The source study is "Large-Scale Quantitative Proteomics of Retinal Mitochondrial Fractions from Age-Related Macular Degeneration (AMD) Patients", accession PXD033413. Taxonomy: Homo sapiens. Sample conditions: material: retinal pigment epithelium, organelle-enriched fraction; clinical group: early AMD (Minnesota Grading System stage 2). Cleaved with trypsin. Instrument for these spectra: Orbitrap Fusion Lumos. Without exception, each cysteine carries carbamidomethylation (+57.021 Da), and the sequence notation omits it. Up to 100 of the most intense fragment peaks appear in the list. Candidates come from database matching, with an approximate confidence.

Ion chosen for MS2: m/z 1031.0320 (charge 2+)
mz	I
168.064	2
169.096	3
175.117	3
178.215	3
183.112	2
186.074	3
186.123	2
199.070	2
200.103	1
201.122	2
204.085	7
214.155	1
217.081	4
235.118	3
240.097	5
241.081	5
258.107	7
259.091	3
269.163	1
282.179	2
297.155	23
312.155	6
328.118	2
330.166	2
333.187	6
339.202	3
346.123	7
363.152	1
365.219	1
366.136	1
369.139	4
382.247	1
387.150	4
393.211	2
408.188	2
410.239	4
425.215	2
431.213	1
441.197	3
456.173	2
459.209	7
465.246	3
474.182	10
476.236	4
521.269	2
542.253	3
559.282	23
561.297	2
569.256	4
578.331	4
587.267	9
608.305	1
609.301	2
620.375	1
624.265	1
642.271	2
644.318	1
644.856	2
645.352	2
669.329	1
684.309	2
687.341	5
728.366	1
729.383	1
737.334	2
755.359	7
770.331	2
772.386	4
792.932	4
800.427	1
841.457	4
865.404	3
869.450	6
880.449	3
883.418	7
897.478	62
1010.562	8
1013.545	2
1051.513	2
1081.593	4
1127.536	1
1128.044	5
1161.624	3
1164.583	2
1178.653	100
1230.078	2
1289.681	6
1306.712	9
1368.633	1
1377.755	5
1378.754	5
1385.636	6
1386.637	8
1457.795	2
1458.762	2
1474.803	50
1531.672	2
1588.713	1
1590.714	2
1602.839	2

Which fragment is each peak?
175.117 → y1 +R
333.187 → y3 +GT
559.282 → y5 +PE
687.341 → y6 +Q
800.427 → y7 +I
897.478 → y8 +P
1010.562 → y9 +L
1081.593 → y10 +A
1178.653 → y11 +P
1306.712 → y12 +Q
1377.755 → y13 +A
1474.803 → y14 +P
1602.839 → y15 +Q
201.122 → b2 +IS
330.166 → b3 +E
459.209 → b4 +E
587.267 → b5 +Q
684.309 → b6 +P
755.359 → b7 +A
883.418 → b8 +Q
1051.513 → b10 +PA
1164.583 → b11 +L
542.253 → y5-17
669.329 → y6-18
880.449 → y8-17
1161.624 → y11-17
1289.681 → y12-17
644.856 → y12-18^2
645.352 → y12-17^2
1457.795 → y14-17
729.383 → y14-17^2
792.932 → y15-18^2
183.112 → b2-18
312.155 → b3-18
441.197 → b4-18
569.256 → b5-18
865.404 → b8-18
431.213 → a4
169.096 → int. PA
199.070 → int. SE-18
200.103 → int. AQ
217.081 → int. SE
240.097 → int. EQ-18
241.081 → int. EE-18
258.107 → int. EQ
259.091 → int. EE
282.179 → int. PAL
297.155 → int. QPA
339.202 → int. PIQ
346.123 → int. SEE
369.139 → int. EEQ-18
387.150 → int. EEQ
410.239 → int. QPAL
425.215 → int. QPAQ
465.246 → int. PAQPA
474.182 → int. SEEQ
578.331 → int. PAQPAL
620.375 → int. PALPIQ
1378.754 → y13 13C

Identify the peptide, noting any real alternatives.
1. ISEEQPAQPALPIQPEGTR | confident, 99%

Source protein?
Type 2 phosphatidylinositol 4,5-bisphosphate 4-phosphatase (PIP4P2, Q8N4L2), residues 133 to 151.

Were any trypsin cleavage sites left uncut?
Missed cleavages: none.